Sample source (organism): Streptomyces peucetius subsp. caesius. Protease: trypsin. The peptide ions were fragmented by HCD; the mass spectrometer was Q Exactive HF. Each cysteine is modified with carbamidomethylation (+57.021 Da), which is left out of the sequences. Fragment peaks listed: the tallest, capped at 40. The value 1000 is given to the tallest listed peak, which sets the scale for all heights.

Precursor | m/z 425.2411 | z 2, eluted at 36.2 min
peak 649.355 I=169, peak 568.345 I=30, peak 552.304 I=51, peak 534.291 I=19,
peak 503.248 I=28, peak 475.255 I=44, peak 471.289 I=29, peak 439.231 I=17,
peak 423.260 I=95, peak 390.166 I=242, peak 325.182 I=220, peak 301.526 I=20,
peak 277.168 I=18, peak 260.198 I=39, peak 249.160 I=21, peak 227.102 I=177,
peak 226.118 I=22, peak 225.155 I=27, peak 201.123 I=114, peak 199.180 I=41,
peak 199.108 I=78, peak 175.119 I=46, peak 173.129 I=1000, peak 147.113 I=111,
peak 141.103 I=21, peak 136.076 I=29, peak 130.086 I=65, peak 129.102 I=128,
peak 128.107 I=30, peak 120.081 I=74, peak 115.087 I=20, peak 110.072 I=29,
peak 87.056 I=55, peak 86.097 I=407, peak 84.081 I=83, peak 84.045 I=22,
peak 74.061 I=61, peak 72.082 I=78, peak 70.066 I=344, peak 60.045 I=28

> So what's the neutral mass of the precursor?
M = (m/z − 1.00728) × 2 = 848.468 Da.

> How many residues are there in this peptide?
It has 7 residues.

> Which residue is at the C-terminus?
Lysine, K.

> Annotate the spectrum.
a1	60.05
imm. P	70.07
imm. E-H2O	84.05
imm. K-NH3	84.08
imm. L/I	86.10
y1-H2O	129.10
y1-NH3	130.09
imm. Y	136.08
y1	147.11
a2	173.13
int. PE-CO	199.11
b2	201.12
int. PE	227.10
y2	260.20
y5^2	325.18
int. PEY	390.17
y3	423.26
int. LPEY	503.25
y4-H2O	534.29
y4	552.30
y5	649.36

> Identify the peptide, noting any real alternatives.
SLPEYLK, probability 99%

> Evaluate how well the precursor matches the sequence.
The theoretical m/z is 425.2395, which gives an error of +3.9 ppm.

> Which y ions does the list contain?
y1, y2, y3, y4 and y5.

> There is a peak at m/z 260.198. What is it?
m/z 260.198 corresponds to y2, i.e. the last 2 residues (LK), charge 1+.

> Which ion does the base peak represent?
The peak at m/z 173.129 comes from a2, that is, the first 2 residues (SL), charge 1+, minus CO.